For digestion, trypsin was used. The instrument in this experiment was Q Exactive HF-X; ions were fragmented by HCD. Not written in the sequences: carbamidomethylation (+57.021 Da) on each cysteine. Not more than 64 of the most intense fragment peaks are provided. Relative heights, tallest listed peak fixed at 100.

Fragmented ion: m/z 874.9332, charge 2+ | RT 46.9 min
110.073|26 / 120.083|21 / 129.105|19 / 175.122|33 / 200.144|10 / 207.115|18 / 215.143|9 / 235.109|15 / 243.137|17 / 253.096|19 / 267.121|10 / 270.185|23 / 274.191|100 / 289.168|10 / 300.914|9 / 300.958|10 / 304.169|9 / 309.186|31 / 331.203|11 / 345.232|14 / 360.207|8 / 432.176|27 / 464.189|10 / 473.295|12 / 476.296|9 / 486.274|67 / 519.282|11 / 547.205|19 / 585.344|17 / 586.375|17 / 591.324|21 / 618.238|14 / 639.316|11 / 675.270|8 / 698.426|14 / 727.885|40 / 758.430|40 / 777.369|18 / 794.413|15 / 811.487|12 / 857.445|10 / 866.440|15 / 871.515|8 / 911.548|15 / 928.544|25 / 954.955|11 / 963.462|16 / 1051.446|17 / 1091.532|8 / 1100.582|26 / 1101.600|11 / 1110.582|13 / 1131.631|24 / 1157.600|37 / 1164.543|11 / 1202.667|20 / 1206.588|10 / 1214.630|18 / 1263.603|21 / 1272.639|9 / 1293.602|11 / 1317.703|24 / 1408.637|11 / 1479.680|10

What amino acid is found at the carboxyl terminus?
Arginine, R.

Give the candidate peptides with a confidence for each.
MYHDAGYNVLVPDVR
Certainty: 0.90

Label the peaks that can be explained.
imm H 110.073 | y(1) 175.122 | internal-HD 253.096 | a(2) 267.121 | y(2) 274.191 | b(3) 432.176 | y(4) 486.274 | b(4) 547.205 | y(5) 585.344 | b(5) 618.238 | b(6) 675.270 | y(6) 698.426 | y(13) 2+ 727.885 | y(8) 911.548 | b(9) 1051.446 | y(10) 1131.631 | y(11) 1202.667 | b(11) 1263.603 | y(12) 1317.703

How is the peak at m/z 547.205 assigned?
The signal at m/z 547.205 corresponds to b(4), namely the first 4 residues (MYHD), charge 1+.

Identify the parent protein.
Alpha/beta hydrolase (CNY62_04730, A0A1D2LPD7, Brochothrix thermosphacta), residues 112 to 126; it is shared, with other genes numbering 1.

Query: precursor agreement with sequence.
The mass error is +9.5 ppm, as the calculated m/z is 874.9249.